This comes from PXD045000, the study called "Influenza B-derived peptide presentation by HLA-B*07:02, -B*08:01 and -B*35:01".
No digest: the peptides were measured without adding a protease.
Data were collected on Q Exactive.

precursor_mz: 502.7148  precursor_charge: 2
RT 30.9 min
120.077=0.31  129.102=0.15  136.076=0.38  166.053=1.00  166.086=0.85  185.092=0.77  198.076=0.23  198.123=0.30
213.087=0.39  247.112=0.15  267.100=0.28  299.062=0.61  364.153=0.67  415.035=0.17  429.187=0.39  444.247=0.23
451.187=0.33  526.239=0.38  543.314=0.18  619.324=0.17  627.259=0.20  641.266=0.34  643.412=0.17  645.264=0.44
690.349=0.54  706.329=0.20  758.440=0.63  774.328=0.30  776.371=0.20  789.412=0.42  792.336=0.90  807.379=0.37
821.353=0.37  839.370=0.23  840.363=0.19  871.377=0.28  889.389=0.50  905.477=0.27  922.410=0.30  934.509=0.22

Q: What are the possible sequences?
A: DPFGHSPTM(+15.99)
Reliability: almost certain
Runners-up: n/a

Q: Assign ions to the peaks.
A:
166.05 y1
267.10 y2
364.15 y3
451.19 y4
645.26 y6
792.34 y7
889.39 y8
213.09 b2
641.27 b6
839.37 b8
627.26 y6-H2O
774.33 y7-H2O
871.38 y8-H2O
821.35 b8-H2O
185.09 a2
429.19 internal-FGHS
526.24 internal-PFGHS

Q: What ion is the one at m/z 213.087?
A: At m/z 213.087: b2, corresponding to the first 2 residues (DP), charge 1+.

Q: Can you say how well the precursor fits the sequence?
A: +8.1 ppm, based on a calculated m/z of 502.7107.